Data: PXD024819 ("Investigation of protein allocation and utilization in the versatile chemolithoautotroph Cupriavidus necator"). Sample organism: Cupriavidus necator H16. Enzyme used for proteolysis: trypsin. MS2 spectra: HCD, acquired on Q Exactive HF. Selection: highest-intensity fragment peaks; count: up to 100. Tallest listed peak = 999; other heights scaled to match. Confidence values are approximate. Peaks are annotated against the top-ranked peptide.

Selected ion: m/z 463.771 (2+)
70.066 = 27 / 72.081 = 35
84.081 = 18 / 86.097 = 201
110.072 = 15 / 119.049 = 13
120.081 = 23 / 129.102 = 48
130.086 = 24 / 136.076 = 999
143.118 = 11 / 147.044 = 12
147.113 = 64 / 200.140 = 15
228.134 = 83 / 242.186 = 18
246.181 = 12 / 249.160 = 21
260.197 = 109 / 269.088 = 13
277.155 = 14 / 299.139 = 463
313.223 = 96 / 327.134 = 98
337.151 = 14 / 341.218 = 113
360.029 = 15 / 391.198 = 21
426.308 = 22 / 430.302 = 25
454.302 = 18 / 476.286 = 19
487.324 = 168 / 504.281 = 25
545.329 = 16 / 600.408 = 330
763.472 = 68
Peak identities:
y1+	147.113
y2+	260.197
y4+	430.302
y5+	487.324
y6+	600.408
y7+	763.472
b2+	327.134
y1-H2O+	129.102
y1-NH3+	130.086
y2-H2O+	242.186
a2+	299.139
int. IGG	228.134
int. YI-CO	249.160
int. YI	277.155
int. IGGI	341.218
int. YIGG	391.198
immonium K-NH3	84.081
immonium L/I	86.097
immonium Y	136.076
Likeliest peptide: YYIGGIIK, 0.99
Calculated mass: 925.5273 Da
Cleavages seen: 6 of 7
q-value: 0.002
Source protein: Glutamine synthetase (glnA1, Q0K990)
Taxon: Cupriavidus necator
Neutral mass: 925.527 Da
Residues whose order the peaks leave open: G5-I6